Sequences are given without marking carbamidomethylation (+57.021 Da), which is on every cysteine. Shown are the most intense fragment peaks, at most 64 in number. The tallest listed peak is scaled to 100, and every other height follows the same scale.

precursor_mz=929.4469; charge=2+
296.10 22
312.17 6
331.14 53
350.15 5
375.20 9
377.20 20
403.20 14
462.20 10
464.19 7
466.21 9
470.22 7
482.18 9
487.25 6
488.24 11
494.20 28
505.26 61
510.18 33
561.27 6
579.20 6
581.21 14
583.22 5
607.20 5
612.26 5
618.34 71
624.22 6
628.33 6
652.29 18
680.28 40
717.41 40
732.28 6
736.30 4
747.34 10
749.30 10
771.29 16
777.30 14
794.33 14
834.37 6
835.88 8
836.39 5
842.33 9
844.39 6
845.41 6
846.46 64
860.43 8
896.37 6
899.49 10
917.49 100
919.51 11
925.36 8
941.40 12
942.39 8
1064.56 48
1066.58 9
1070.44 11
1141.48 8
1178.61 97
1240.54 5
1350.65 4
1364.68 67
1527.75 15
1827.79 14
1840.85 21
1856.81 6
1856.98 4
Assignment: AVCYWNFAEVIQTEK (prob. 0.99)
Mods: only the fixed ones
Chemical formula: C85H124N20O25S
Precursor error: +1.4 ppm
Share of listed intensity explained: 74%
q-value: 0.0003
Source protein: A disintegrin and metallopeptidase domain 3 (Adam3, F8VQ03)
Position in protein: 550-564
Taxon: Mus musculus
Measured neutral mass: 1856.879 Da
Order not shown by the fragments: A1-V2, T13-K15
Annotated peaks:
  331.14 b3
  377.20 y3
  462.20 int. NFAE
  464.19 int. YWN
  466.21 a4
  487.25 y4-H2O
  488.24 y4-NH3
  494.20 b4
  505.26 y4
  510.18 int. CYW
  618.34 y5
  624.22 int. CYWN
  652.29 a5
  680.28 b5
  717.41 y6
  777.30 b6-NH3
  794.33 b6
  835.88 y13-NH3(2+)
  844.39 y13(2+)
  846.46 y7
  899.49 y8-H2O
  917.49 y8
  941.40 b7
  1064.56 y9
  1141.48 b9
  1178.61 y10
  1240.54 b10
  1364.68 y11
  1527.75 y12

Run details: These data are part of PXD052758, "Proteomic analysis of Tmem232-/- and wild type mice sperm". The origin of the sample is Mus musculus. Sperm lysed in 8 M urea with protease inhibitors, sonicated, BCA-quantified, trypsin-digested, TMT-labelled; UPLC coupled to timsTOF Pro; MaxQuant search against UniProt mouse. enzyme=trypsin. Which instrument? timsTOF Pro. Where isotope peaks gave a fragment's charge, it was converted to its singly charged m/z.